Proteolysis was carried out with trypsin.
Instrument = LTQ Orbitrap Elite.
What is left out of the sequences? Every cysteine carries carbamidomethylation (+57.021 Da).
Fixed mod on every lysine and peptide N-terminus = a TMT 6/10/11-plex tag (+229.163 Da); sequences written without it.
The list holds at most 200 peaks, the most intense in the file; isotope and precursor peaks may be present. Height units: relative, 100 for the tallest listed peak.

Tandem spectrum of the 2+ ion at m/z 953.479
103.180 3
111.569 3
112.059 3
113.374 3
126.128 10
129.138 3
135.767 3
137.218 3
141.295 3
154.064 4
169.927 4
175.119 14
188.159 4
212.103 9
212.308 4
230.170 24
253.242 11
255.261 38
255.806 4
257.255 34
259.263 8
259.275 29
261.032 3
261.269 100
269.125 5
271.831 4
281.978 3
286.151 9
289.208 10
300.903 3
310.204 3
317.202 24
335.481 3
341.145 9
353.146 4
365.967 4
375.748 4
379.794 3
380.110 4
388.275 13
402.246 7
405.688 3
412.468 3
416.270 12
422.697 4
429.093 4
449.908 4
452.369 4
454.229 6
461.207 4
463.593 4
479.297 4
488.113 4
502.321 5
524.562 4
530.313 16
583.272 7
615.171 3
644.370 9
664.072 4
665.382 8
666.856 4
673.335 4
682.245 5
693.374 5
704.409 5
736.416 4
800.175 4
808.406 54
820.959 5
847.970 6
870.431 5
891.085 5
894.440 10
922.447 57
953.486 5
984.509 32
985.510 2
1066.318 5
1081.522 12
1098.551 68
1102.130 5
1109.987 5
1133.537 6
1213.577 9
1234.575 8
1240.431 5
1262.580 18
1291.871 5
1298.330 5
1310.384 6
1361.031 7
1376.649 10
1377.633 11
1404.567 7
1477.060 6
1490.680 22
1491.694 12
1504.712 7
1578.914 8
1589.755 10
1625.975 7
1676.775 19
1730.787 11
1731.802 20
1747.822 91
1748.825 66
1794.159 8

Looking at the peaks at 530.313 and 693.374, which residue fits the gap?
Between the peaks lies a gap of 163.061, matching tyrosine (Y), for which the residue mass is 163.063.

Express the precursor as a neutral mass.
The expression (m/z − 1.00728) × 2 evaluates to 1904.943 Da.

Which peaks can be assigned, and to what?
y1	175.119
y3	402.246
y5	644.370
y8	984.509
y9	1098.551
y10	1213.577
y11	1376.649
y12	1490.680
y13	1589.755
b1	317.202
b2	416.270
b3	530.313
b4	693.374
b5	808.406
b6	922.447
b8	1133.537
b9	1262.580
b11	1504.712
y2-NH3	286.151
y7-NH3	870.431
y9-NH3	1081.522
a1	289.208
a2	388.275
a3	502.321
a4	665.382
int. PNE	341.145
int. PNEL	454.229
int. PNELE	583.272
intact tag	230.170
reporter	126.128
reporter	129.138
y8 isotope	985.510
y12 isotope	1491.694

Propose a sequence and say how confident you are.
#1 SVNYDNPNELEVQR (prob. 0.99)

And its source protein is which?
Death domain-containing protein (MGAL_10B045184, A0A8B6HS78), residues 138 to 151 (not unique: other genes encoding it, 1).

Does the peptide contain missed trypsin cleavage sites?
It has none.

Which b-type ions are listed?
b1, b2, b3, b4, b5, b6, b8, b9 and b11.